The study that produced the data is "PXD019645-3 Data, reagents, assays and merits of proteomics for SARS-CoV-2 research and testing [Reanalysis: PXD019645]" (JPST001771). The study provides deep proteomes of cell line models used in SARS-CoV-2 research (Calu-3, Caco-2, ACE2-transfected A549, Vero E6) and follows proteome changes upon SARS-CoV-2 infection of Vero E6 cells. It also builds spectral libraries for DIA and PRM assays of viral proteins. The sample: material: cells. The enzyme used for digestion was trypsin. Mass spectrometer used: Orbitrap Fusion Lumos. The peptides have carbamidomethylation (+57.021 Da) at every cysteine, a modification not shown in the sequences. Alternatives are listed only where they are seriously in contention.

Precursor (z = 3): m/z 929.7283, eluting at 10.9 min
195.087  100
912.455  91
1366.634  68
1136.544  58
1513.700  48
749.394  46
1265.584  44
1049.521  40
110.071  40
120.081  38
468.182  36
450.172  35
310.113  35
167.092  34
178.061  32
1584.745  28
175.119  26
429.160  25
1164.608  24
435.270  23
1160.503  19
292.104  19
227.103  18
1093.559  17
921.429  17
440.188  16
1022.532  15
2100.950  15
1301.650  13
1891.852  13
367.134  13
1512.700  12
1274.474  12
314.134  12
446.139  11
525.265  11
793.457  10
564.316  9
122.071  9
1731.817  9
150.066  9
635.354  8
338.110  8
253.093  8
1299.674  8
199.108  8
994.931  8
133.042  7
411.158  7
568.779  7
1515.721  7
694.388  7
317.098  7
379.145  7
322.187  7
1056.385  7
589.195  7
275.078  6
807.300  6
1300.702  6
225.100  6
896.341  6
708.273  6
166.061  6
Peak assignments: 175.119 y1, 322.187 y2, 435.270 y3, 564.316 y4, 635.354 y5, 749.394 y6, 912.455 y7, 1049.521 y8, 525.265 y8++, 1136.544 y9, 568.779 y9++, 1265.584 y10, 1366.634 y11, 1513.700 y12, 1584.745 y13, 1731.817 y14, 1891.852 y15, 1160.503 y19++, 195.087 b2, 310.113 b3, 367.134 b4, 468.182 b5, 896.341 b9, 1056.385 b10, 1274.474 b12, 994.931 y16-H2O++, 292.104 b3-H2O, 450.172 b5-H2O, 167.092 a2, 440.188 a5, 199.108 internal-TP, 225.100 internal-SH, 227.103 internal-PE, 253.093 internal-HD, 314.134 internal-PES, 379.145 internal-CFA, 429.160 internal-PESD, 589.195 internal-PESDC, 110.071 imm(H), 120.081 imm(F), 133.042 imm(C(cam))
Proposed peptide: GHDGTPESDCFAFTESHYNAELFR
ID confidence: confident, 99%
Theoretical neutral mass: 2786.1667 Da
Precursor mass error: -1.3 ppm
Explained intensity: 80%
Bond coverage: 19 of 23
Residues whose order the peaks leave open: G1-H2, P6-D9